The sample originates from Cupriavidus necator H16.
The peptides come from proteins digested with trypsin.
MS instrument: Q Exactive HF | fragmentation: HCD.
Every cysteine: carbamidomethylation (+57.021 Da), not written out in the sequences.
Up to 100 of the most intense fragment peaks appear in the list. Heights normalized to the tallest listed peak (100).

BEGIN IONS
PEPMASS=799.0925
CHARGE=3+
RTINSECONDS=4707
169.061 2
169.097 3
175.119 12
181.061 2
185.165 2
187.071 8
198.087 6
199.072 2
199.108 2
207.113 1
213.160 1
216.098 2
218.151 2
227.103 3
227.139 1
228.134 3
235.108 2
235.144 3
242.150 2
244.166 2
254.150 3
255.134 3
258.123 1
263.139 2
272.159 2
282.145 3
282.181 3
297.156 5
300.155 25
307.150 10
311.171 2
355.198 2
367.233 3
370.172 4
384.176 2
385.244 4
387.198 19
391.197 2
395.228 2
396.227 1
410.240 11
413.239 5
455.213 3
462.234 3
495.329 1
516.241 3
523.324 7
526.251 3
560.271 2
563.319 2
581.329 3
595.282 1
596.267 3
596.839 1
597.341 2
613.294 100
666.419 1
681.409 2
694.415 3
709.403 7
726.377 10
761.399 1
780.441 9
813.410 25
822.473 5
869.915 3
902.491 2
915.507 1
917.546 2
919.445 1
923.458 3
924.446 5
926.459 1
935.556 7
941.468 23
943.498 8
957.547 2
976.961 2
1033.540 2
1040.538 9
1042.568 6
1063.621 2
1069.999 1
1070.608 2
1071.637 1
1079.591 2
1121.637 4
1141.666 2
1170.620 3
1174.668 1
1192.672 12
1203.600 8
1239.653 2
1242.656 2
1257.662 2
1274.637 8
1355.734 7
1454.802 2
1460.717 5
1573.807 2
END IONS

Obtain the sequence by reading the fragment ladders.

At charge 3+, a precursor m/z of 799.0925 gives a neutral mass of 2394.256 Da.

Starting from water plus a proton (19.018), the y series reads from the C-terminus:
y1 175.119: +156.101 = R
y3 387.198: +212.079 = a gap consistent with D + P
y4 516.241: +129.043 = E
y5 613.294: +97.053 = P
y6 726.377: +113.083 = L/I
y7 813.410: +87.033 = S
y8 941.468: +128.058 = Q
y9 1040.538: +99.070 = V
y10 1203.600: +163.062 = Y
y11 1274.637: +71.037 = A
y12 1460.717: +186.080 = W
y13 1573.807: +113.090 = L/I
Beyond the last y ion, up to the whole peptide (MH+): 821.46 = an open gap

b series, N-terminal end first, starting from the mass of a proton (1.007):
b 187.071: +186.064 = a gap consistent with W, or A + D, or E + G
b 300.155: +113.084 = L/I
b 413.239: +113.084 = L/I
b 581.329: +168.090 = a gap consistent with A + P
b 694.415: +113.086 = L/I
b 822.473: +128.058 = Q
b 935.556: +113.083 = L/I
b 1121.637: +186.081 = W
b 1192.672: +71.035 = A
b 1355.734: +163.062 = Y
b 1454.802: +99.068 = V

So far the sequence reads {186.064}LL{168.090}LQLWAYVQSLPE{212.079}R, with masses in place of the unread parts. Read L as L or I.

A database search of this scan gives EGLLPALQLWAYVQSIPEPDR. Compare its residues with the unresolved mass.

- EG: calculated 186.064, observed 186.064
- PA: calculated 168.090, observed 168.090
- PD: calculated 212.080, observed 212.079
Calculated mass 2394.258 Da; observed 2394.256 Da.

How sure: confident
Matched peaks: y5 613.29; y7 813.41; b3 300.16; y8 941.47; y3 387.20; y1 175.12; b11 1192.67; internal-PALQ 410.24; y6 726.38; y5²⁺ 307.15; y9 1040.54; b2 187.07; y10 1203.60; y16²⁺ 943.50; y11 1274.64; b9 935.56; internal-PALQL 523.32; b12 1355.73; internal-PALQLW 709.40; internal-QS-H2O 198.09; y12 1460.72; b4 413.24; b8 822.47; y8-NH3 924.45; a4 385.24; b10 1121.64; y3-NH3 370.17; internal-LPA 282.18; b3-H2O 282.15; b7 694.42; internal-VQ 228.13; y4 516.24; internal-YV-CO 235.14; internal-PA 169.10; y8-H2O 923.46; y5-NH3 596.27; internal-PE 227.10; b6 581.33; y8-H2O²⁺ 462.23; b2-H2O 169.06; b4-H2O 395.23; b13 1454.80; internal-YV 263.14; y13 1573.81; b9-H2O 917.55; internal-LQ 242.15; internal-QS 216.10; internal-YVQ 391.20; b6-H2O 563.32; internal-PE-CO 199.11; internal-AY 235.11; a3 272.16; a7 666.42; internal-WA 258.12; b11-H2O 1174.67; y5-H2O 595.28; internal-AY-CO 207.11